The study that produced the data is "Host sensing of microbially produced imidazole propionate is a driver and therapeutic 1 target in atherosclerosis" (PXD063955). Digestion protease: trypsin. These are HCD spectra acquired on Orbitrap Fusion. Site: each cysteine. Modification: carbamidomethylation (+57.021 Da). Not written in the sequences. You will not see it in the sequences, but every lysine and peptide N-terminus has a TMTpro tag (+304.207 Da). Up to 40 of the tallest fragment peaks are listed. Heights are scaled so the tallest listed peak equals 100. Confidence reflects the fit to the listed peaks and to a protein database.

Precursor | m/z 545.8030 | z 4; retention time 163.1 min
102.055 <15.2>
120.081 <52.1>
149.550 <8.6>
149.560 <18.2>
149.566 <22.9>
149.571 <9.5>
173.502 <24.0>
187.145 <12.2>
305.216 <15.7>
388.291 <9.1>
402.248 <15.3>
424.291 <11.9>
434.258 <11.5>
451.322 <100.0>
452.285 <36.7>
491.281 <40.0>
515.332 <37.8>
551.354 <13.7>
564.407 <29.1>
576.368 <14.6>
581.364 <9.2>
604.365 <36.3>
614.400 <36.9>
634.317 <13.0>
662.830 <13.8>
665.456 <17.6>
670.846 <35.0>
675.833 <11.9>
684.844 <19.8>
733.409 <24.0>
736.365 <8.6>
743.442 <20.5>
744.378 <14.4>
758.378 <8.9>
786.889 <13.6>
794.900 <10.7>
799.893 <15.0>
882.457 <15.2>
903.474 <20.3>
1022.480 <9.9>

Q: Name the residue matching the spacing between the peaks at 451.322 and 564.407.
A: Subtraction gives 113.085, which matches the residue mass of leucine or isoleucine (L/I) (113.084).

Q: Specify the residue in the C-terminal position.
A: Lysine [K].

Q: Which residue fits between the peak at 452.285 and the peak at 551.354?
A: The gap equals 99.069 and corresponds to valine (V), which has a residue mass of 99.068.

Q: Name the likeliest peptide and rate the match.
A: FVSEDDRNTFTLK (0.99)

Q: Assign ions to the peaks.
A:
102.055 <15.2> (E immonium)
120.081 <52.1> (F immonium)
149.550 <8.6> (unassigned)
149.560 <18.2> (unassigned)
149.566 <22.9> (unassigned)
149.571 <9.5> (unassigned)
173.502 <24.0> (unassigned)
187.145 <12.2> (unassigned)
305.216 <15.7> (tag ion)
388.291 <9.1> (unassigned)
402.248 <15.3> (unassigned)
424.291 <11.9> (a1)
434.258 <11.5> (unassigned)
451.322 <100.0> (y1)
452.285 <36.7> (b1)
491.281 <40.0> (unassigned)
515.332 <37.8> (unassigned)
551.354 <13.7> (b2)
564.407 <29.1> (y2)
576.368 <14.6> (unassigned)
581.364 <9.2> (unassigned)
604.365 <36.3> (unassigned)
614.400 <36.9> (unassigned)
634.317 <13.0> (b8^2+)
662.830 <13.8> (unassigned)
665.456 <17.6> (y3)
670.846 <35.0> (unassigned)
675.833 <11.9> (b9-H2O^2+)
684.844 <19.8> (b9^2+)
733.409 <24.0> (unassigned)
736.365 <8.6> (unassigned)
743.442 <20.5> (unassigned)
744.378 <14.4> (unassigned)
758.378 <8.9> (b10^2+)
786.889 <13.6> (unassigned)
794.900 <10.7> (unassigned)
799.893 <15.0> (b11-H2O^2+)
882.457 <15.2> (b5)
903.474 <20.3> (unassigned)
1022.480 <9.9> (unassigned)
Probably co-isolated: EGIECEVINLR (3+), giving y3 402.25, b2 491.28, y4 515.33, b3 604.37, y5 614.40, b4 733.41, y6 743.44, y7 903.47, b6 1022.48